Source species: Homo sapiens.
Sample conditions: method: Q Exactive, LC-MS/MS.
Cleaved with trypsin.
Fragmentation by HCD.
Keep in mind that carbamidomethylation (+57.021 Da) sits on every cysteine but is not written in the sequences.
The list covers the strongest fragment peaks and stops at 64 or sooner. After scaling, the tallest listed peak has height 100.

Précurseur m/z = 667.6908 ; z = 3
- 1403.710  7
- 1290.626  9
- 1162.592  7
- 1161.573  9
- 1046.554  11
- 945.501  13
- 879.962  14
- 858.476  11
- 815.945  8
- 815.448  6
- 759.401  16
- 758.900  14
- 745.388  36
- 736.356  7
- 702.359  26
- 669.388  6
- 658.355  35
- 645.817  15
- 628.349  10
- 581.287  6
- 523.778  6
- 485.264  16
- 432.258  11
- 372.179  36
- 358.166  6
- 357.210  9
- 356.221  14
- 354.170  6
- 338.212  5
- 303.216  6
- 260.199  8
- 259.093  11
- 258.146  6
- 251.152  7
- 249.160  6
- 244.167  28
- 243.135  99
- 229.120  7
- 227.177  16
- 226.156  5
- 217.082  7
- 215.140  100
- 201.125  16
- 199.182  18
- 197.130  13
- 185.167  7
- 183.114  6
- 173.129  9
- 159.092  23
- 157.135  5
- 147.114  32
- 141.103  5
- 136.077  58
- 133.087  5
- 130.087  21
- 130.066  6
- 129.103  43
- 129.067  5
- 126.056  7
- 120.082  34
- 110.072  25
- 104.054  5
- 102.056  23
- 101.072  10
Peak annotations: 215.14 is a2; 243.14 is b2; 129.10 is y1-H2O; 372.18 is b3; 745.39 is y6; 658.36 is y5; 147.11 is y1; 702.36 is y12++; 102.06 is imm. E; 130.09 is y1-NH3; 199.18 is internal-LI-CO; 227.18 is internal-LI; 201.13 is internal-SL; 759.40 is y13++ isotope; 485.26 is b4; 645.82 is y11++; 879.96 is y15++; 356.22 is internal-ELI; 758.90 is y13++; 945.50 is y8; 259.09 is internal-EE; 1046.55 is y9; 432.26 is y3; 858.48 is y7; 173.13 is internal-SL-CO; 1290.63 is y11; 1161.57 is y10; 815.95 is y14++ isotope; 1403.71 is y12; 217.08 is internal-DT; 523.78 is y9++; 303.22 is y2; 183.11 is internal-SL-H2O; 815.45 is y14++; 354.17 is b3-H2O; 338.21 is internal-ELI-H2O
Peptide matches:
1. LEELILEDTSLSPEERK, probability 99%
Theoretical neutral mass: 2000.0314 Da
Error: +9.6 ppm
Share of listed intensity explained: 69%
Protein's organism: Homo sapiens
Order not shown by the fragments: L1-E2, P13-E14